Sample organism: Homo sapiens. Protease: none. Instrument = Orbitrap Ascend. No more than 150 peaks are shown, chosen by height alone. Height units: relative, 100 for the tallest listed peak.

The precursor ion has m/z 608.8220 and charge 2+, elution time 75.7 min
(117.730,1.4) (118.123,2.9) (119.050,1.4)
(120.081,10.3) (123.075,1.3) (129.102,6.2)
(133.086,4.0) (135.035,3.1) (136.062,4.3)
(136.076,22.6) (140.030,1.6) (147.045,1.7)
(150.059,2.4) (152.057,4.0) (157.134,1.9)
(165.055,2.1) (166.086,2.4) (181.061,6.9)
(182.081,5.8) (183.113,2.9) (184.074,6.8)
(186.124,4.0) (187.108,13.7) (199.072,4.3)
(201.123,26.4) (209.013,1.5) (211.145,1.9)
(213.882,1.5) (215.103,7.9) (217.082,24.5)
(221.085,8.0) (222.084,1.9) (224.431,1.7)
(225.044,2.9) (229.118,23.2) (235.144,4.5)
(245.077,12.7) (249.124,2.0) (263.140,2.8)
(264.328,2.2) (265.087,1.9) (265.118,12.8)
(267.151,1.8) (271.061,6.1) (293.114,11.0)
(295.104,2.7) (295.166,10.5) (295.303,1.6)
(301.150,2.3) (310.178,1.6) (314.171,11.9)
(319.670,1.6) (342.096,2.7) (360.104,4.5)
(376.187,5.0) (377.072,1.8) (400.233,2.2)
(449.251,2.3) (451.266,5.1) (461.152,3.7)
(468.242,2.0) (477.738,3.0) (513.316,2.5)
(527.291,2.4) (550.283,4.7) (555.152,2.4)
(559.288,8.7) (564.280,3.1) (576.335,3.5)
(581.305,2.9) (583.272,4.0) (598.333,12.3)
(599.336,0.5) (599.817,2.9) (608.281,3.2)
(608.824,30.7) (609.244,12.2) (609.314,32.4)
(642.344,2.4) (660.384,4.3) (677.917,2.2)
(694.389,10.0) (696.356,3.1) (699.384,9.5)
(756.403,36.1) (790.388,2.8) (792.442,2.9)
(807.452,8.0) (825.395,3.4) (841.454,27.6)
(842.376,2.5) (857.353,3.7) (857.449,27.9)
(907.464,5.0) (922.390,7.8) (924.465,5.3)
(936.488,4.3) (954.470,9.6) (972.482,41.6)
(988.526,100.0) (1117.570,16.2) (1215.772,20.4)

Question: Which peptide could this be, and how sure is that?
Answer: {"VEFFIRDKY": "99%"}

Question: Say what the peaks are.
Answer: y1 182.081; y2 310.178; y4 581.305; y5 694.389; y6 841.454; y7 988.526; y8 1117.570; y8++ 559.288; b2 229.118; b3 376.187; b6 792.442; b7 907.464; y4-NH3 564.280; y8-H2O++ 550.283; a2 201.123; precursor-H2O++ 599.817; precursor++ 608.824; internal RDK 400.233; internal IRDK 513.316; immonium F 120.081; immonium Y 136.076
Another precursor seems to contribute: DEDTGTFRIY [z=2] - b2 245.077; y2 295.166; b3 360.104; y3 451.266; b4 461.152; y4 598.333; y5 699.384; y6 756.403; y7 857.449; b8 922.390; y8 972.482